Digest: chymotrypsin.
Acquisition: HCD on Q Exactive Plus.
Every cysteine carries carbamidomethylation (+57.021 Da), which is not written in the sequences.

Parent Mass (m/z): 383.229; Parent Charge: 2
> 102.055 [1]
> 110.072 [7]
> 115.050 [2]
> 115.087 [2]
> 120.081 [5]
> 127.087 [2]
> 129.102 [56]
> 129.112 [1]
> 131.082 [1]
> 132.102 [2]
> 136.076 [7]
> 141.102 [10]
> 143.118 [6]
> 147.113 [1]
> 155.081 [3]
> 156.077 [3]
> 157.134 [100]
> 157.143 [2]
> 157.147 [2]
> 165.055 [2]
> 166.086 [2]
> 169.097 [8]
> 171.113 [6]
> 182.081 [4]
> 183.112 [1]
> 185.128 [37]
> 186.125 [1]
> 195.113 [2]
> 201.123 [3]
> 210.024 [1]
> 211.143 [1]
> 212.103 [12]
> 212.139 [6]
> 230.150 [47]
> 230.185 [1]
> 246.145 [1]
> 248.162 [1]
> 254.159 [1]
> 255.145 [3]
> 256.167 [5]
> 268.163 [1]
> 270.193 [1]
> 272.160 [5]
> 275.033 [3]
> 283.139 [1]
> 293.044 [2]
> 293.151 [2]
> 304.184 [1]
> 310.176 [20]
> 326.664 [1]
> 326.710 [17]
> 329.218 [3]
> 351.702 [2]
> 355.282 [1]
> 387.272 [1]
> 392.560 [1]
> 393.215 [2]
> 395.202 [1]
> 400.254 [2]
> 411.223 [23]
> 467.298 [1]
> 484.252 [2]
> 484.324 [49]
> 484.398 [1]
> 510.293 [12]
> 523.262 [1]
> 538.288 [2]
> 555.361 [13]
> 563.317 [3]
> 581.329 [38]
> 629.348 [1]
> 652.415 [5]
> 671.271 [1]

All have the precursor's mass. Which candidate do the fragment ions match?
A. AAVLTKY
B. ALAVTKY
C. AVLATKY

Candidate B. Per candidate, the matched b and y ions number 3 for A, 7 for B and 4 for C.

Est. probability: 98%
Peaks accounted for: 182.081: y1+, 310.176: y2+, 411.223: y3+, 510.293: y4+, 581.329: y5+, 185.128: b2+, 256.167: b3+, 293.151: y2-NH3+, 393.215: y3-H2O+, 563.317: y5-H2O+, 157.134: a2+, 143.118: int(AV-CO), 171.113: int(AV), 183.112: int(VT-H2O), 201.123: int(VT), 212.139: int(TK-H2O), 230.150: int(TK), 272.160: int(AVT), 329.218: int(VTK), 400.254: int(AVTK), 136.076: imm(Y)
Further peaks fit a co-eluting peptide: GGPAPRVL, charge 2, m/z 383.73; its peaks: 115.050: b2+, 132.102: y1+, 212.103: b3+, 283.139: b4+, 387.272: y3+, 484.324: y4+, 555.361: y5+, 652.415: y6+